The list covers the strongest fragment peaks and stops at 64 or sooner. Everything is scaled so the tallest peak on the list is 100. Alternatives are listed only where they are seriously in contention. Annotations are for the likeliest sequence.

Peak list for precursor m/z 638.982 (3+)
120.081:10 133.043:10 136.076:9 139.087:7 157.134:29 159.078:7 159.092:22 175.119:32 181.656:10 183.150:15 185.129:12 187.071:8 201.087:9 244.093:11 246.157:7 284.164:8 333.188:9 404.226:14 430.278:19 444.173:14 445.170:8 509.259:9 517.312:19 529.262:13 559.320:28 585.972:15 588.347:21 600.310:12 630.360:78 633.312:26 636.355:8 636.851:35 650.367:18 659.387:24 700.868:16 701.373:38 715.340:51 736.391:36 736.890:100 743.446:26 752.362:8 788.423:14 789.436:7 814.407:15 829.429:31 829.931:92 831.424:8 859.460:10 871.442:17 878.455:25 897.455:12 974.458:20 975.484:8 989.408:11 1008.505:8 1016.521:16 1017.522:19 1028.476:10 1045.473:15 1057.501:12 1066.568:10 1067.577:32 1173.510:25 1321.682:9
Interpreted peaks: a1 (133.043); Y immonium (136.076); W immonium (159.092); y1 (175.119); b3 (444.173); parent-NH3+++ (633.312); y11++ (636.355); y5 (650.367); y12++ (700.868); y13++ (736.391); y14++ (829.429); y9 (1016.521); y9 M+1 (1017.522)
Suggested sequence: C(cam)PWAEVRPGPDAQLYR (prob. 90%)
Formula: C85H127N25O24S
Calculated mass: 1913.9207 Da
Matched intensity: 20%
Cleavages seen: 7 of 15
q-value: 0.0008
Source protein: Probable DNA-3-methyladenine glycosylase I TagA (Tag I) (3-methyladenine-DNA glycosylase I, constitutive) (DNA-3-methyladenine glycosidase I) (tagA, O05311)
Residues: 9-24
Taxon: Mycobacterium tuberculosis
Measured neutral mass: 1913.924 Da
Another precursor seems to contribute: RTEAAADVGADAEAAIAASR/3 at m/z 639.32, with y3 (333.188); y4 (404.226); y5 (517.312); y6 (588.347); b6 (600.310); y7 (659.387); b7 (715.340); b8 (814.407); b11 (1057.501)

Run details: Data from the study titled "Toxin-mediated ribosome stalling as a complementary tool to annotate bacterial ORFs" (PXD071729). The sample under study is from Mycobacterium tuberculosis H37Rv. Proteins were proteolysed with trypsin. The mass spectrometer used for acquisition was Orbitrap Eclipse.